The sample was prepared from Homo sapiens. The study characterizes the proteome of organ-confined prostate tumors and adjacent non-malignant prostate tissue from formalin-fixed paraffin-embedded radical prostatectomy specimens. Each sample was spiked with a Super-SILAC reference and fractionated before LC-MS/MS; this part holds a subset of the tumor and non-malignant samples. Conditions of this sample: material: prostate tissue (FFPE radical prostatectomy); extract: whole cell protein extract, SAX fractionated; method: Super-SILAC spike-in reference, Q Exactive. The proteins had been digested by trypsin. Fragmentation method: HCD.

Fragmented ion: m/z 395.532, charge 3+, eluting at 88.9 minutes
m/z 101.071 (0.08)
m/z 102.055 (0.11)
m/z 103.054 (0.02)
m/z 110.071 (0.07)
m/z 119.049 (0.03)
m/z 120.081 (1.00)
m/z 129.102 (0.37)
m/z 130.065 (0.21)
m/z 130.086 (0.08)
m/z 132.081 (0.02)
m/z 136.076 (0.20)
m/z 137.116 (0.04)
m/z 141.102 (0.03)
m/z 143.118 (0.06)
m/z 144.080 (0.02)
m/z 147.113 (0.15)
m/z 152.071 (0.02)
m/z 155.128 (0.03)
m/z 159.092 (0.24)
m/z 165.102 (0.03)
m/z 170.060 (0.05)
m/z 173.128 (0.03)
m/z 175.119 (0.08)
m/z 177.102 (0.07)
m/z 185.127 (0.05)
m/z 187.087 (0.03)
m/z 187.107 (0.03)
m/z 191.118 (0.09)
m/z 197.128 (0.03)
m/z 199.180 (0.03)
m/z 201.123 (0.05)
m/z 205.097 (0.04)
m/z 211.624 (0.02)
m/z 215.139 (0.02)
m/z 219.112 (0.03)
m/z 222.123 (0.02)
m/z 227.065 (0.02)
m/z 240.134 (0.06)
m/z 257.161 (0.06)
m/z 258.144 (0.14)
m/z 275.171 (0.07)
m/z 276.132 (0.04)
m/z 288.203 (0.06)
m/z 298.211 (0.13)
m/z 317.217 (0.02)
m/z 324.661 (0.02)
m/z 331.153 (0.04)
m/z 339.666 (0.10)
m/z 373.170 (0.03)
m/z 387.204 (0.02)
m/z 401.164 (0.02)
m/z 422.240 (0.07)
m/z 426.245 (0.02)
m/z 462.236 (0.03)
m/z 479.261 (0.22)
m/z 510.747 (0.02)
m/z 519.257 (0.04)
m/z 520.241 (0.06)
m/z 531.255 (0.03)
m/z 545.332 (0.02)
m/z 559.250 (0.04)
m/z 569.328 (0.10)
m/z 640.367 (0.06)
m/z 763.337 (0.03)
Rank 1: FKEDWGFQK
Est. probability: 0.99
Modified residues: none; Formula: C57H77N13O15; Calculated monoisotopic mass: 1183.5662 Da; Cleavages seen: 6 of 8; From protein: Tumor necrosis factor receptor superfamily member 19 (TNFRSF19, Q9NS68); Position in protein: 80-88; Neutral mass: 1183.574 Da; Residues the ladder does not order: K2-D4
Marked peaks: 120.081 = imm F, 129.102 = y1-H2O, 159.092 = imm W, 479.261 = y4, 147.113 = y1, 258.144 = y2-NH3, 102.055 = imm E, 130.086 = y1-NH3, 101.071 = imm Q, 422.240 = y3, 177.102 = int(GF-CO), 275.171 = y2, 257.161 = y2-H2O, 520.241 = b4, 240.134 = y4^2+, 205.097 = int(GF), 276.132 = int(FQ), 519.257 = y8^2+, 559.250 = int(KEDW), 373.170 = b6-H2O^2+, 462.236 = y4-NH3, 763.337 = b6, 211.624 = y3^2+, 387.204 = b3-H2O, 510.747 = y8-NH3^2+, 324.661 = y5-NH3^2+